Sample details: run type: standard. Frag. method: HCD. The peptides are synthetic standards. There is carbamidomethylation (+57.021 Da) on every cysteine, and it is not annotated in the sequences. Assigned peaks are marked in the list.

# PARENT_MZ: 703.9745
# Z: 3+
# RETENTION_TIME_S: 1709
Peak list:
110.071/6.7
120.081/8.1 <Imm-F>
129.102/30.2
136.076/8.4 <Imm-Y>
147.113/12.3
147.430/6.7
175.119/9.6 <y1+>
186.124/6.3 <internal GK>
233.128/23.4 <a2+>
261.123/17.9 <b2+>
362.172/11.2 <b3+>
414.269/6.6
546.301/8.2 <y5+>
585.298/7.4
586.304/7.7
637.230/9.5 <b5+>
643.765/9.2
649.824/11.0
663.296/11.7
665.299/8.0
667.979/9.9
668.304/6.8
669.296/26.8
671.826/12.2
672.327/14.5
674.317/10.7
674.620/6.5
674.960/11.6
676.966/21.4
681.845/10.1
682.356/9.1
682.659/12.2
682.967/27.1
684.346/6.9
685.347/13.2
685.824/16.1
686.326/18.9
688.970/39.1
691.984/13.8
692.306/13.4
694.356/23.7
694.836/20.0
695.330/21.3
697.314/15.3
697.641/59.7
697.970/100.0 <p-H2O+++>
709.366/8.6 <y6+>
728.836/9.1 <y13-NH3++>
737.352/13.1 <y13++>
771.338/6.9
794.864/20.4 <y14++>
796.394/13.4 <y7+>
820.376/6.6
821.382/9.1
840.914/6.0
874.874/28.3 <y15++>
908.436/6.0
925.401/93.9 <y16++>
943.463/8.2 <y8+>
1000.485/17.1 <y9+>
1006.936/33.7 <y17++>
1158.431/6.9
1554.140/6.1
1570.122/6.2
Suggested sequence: PYTCDQCGKGFSYGSNLR
Conf.: firm, 99%
Other contenders: none
Modifications: only the fixed ones; Elemental formula: C89H132N26O30S2; Explained intensity: 42%; Stretches of unproven order: Q6-K9, G14-L17